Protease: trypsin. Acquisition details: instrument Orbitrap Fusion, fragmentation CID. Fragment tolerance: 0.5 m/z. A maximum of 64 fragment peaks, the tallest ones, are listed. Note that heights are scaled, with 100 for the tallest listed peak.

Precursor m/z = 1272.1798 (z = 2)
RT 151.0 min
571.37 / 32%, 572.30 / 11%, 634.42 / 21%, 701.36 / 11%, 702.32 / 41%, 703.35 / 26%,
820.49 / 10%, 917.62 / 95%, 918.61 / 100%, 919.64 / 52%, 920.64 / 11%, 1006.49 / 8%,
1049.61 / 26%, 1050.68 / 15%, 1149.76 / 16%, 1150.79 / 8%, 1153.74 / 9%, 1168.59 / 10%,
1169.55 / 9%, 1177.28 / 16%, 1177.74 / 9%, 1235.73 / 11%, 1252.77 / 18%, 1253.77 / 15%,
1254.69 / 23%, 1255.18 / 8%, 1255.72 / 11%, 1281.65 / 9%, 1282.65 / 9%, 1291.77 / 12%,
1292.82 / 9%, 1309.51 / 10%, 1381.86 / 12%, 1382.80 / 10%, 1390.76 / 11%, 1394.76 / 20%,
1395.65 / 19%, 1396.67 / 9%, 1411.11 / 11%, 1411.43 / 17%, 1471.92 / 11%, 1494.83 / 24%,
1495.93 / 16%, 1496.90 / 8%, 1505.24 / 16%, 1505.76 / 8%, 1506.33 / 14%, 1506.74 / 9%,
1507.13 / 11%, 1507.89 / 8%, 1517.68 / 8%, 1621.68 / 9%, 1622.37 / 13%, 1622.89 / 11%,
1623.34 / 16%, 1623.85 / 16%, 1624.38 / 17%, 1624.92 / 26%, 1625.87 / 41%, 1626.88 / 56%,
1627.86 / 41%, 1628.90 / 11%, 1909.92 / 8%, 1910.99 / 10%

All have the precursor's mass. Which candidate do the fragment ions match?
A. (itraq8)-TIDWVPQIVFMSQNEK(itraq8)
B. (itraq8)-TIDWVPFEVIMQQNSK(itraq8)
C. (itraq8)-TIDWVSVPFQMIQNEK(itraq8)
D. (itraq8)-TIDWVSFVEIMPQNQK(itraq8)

Option: D; peptide: (itraq8)-TIDWVSFVEIMPQNQK(itraq8).

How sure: very strong
Marked peaks:
918.61 y5
1625.87 b11
1624.92 y11
1049.61 y6
1494.83 b10
634.42 b3
1252.77 b8
1495.93 b10 13C
1253.77 b8 13C
1050.68 y6 13C
1381.86 b9
1291.77 y8
1390.76 y9
1382.80 b9 13C
1910.99 y13 13C
820.49 b4
1153.74 b7
1292.82 y8 13C
1909.92 y13
1006.49 b6